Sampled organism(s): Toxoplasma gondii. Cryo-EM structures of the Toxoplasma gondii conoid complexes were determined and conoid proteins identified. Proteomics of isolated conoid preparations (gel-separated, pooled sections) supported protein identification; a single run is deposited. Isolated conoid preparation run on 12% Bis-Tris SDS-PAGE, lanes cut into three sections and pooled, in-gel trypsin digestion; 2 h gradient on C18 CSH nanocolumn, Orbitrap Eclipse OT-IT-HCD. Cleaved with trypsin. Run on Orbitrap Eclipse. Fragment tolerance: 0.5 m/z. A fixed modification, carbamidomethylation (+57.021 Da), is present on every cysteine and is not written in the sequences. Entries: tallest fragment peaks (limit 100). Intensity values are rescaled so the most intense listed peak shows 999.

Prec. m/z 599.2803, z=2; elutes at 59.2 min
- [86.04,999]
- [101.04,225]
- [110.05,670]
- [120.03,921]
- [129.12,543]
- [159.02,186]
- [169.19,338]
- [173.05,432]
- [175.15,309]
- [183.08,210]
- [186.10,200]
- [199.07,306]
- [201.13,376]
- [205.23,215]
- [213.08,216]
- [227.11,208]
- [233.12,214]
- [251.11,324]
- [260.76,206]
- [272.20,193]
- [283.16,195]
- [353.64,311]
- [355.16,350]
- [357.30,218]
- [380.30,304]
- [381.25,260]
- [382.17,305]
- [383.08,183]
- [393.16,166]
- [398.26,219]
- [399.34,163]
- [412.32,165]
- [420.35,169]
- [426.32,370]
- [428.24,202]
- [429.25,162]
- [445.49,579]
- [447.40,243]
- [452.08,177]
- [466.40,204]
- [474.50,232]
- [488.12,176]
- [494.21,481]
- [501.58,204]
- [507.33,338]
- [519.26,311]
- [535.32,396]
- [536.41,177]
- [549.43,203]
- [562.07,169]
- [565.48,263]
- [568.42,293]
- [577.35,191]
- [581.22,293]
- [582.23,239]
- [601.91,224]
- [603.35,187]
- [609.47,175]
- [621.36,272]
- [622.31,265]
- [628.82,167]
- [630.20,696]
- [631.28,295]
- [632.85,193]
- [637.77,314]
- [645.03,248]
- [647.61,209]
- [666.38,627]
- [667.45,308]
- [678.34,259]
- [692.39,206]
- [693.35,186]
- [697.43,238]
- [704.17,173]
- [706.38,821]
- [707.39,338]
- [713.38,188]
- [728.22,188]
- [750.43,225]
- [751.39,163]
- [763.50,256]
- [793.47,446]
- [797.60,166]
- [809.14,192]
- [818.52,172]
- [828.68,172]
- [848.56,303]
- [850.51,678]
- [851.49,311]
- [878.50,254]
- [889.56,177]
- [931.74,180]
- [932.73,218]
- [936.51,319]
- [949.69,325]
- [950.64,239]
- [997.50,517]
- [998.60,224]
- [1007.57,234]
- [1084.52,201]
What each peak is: 120.03 = imm. F | 706.38 = y6 | 850.51 = y8 | 997.50 = y9 | 494.21 = y4 | 793.47 = y7 | 173.05 = a2 | 201.13 = b2 | 707.39 = y6 iso1 | 353.64 = y6 2+ | 175.15 = y1 | 998.60 = y9 iso1 | 183.08 = b2-H2O | 1084.52 = y10 | 272.20 = y2-H2O | 609.47 = y5
Hits:
1. LSFGSPDFGDR | high, 99%
PTMs: none; Molecular formula: C53H76N14O18; Calculated mass: 1196.5462 Da; Precursor mass error: -0.1 ppm; Matched intensity: 23%; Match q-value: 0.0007; Protein match: RAP domain-containing protein (TGME49_270150, S8G9H8); Organism: Toxoplasma gondii; Observed mass: 1196.546 Da